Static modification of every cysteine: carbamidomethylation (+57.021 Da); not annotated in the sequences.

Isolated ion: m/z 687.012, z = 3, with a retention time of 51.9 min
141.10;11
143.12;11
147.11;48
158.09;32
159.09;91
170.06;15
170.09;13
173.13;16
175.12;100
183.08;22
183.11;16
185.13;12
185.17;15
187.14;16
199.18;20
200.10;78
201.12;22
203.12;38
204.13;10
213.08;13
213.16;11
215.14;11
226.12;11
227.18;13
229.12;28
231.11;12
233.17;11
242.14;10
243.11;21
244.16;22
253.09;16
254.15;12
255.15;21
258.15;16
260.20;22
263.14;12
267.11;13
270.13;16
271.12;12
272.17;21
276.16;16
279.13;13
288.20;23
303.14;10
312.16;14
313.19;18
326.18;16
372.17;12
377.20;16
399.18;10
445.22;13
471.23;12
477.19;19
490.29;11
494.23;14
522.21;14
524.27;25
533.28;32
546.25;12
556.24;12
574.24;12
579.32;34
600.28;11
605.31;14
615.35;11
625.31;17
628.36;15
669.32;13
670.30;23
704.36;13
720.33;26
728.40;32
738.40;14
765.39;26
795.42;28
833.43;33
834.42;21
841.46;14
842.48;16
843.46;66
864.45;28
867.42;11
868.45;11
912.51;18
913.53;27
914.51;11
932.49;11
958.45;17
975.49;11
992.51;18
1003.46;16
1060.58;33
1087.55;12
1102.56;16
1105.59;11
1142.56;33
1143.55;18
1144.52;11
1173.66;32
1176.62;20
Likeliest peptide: VENQENVSNLVIDDTELK (prob. 90%)
Modified residues: none
Molecular formula: C86H143N23O35
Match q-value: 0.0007
Protein's organism: Mus musculus
Neutral mass: 2058.014 Da
Stretches of unproven order: V1-E2, N3-L10, T15-E16
Assigned peaks: 147.11: y1, 201.12: a2, 229.12: b2, 260.20: y2, 490.29: y4, 605.31: y5, 720.33: y6, 833.43: y7, 932.49: y8

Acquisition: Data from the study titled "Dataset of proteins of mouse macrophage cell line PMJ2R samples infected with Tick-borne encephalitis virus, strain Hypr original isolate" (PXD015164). Species listed for the study: Mus musculus and Tick-borne encephalitis virus. Protease: trypsin. The data come from Q Exactive.